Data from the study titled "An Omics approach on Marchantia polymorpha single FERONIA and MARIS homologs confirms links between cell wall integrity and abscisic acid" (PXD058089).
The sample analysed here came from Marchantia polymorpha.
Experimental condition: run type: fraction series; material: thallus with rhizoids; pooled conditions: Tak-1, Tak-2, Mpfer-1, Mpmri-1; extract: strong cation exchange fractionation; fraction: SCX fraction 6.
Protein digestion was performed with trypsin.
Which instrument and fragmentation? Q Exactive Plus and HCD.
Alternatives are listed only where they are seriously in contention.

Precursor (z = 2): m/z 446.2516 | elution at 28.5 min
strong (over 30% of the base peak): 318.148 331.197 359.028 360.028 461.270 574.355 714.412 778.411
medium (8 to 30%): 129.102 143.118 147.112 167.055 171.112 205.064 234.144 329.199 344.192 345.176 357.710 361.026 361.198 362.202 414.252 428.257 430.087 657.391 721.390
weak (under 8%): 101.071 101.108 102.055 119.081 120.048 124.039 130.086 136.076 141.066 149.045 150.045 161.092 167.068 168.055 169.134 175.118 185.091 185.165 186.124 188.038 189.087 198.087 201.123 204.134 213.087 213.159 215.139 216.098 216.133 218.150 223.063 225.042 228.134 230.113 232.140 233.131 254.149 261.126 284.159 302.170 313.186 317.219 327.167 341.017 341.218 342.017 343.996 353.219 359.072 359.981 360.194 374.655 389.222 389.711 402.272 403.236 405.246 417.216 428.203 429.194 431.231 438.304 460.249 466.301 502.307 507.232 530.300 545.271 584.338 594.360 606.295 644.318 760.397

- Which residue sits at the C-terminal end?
  K, that is, lysine.

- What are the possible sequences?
  * LGM(ox)LVQSK | very strong, 99%

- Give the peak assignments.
  101.071 Imm-Q | 101.108 Imm-K | 129.102 y1-H2O | 130.086 y1-NH3 | 143.118 a2 | 147.112 y1 | 171.112 b2 | 216.133 y2-H2O | 234.144 y2 | 254.149 b3-CH4SO | 318.148 b3 | 329.199 y6-CH4SO^2 | 341.218 int. LVQ | 344.192 y3-H2O | 345.176 y3-NH3 | 357.710 y7-CH4SO^2 | 360.194 int. M(ox)LV | 361.198 y6^2 | 362.202 y3 | 389.711 y7^2 | 403.236 a4 | 414.252 p-CH4SO^2 | 417.216 int. GM(ox)LV | 431.231 b4 | 461.270 y4 | 466.301 b5-CH4SO | 502.307 a5 | 530.300 b5 | 574.355 y5 | 594.360 b6-CH4SO | 657.391 y6-CH4SO | 714.412 y7-CH4SO | 721.390 y6 | 760.397 y7-H2O | 778.411 y7

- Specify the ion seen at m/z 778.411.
  The identity of the m/z 778.411 peak is y7: the last 7 residues (GMLVQSK), charge 1+.

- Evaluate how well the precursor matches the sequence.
  Compared with the calculated m/z (446.2520), the error amounts to -1.0 ppm.

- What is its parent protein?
  Chlorophyll a-b binding protein, chloroplastic (AXG93_1440s1100, A0A176W1W6), residues 214 to 221.

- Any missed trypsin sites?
  Zero missed sites.